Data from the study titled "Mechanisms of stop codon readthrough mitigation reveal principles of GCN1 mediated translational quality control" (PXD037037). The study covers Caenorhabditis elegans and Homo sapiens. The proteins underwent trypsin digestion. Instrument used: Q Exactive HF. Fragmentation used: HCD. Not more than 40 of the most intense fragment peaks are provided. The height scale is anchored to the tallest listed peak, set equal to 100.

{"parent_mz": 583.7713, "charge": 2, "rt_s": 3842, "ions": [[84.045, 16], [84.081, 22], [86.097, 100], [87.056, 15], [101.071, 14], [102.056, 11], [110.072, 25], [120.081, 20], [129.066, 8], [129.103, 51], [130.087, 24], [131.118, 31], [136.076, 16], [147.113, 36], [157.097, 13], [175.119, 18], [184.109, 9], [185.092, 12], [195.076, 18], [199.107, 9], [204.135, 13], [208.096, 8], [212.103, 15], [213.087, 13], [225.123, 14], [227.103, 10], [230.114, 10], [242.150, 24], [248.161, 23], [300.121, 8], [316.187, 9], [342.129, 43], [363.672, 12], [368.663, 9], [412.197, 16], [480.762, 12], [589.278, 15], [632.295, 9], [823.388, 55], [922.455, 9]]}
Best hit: EDVPHGEMPR (confidence 90%)
Modified residues: none; Calculated mass: 1165.5186 Da; Precursor mass error: +8.1 ppm; Bonds covered: 5 of 9; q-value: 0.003; Taxon: Caenorhabditis elegans; Peptide ends: one end was not made by the enzyme; Order taken from the database: E1-D2, G6-P9
Fragment assignments: y7 = 823.388, imm. H = 110.072, y1 = 175.119, imm. E-H2O = 84.045, y7++ = 412.197, y5 = 589.278, y6++ = 363.672, a1 = 102.056, y8 = 922.455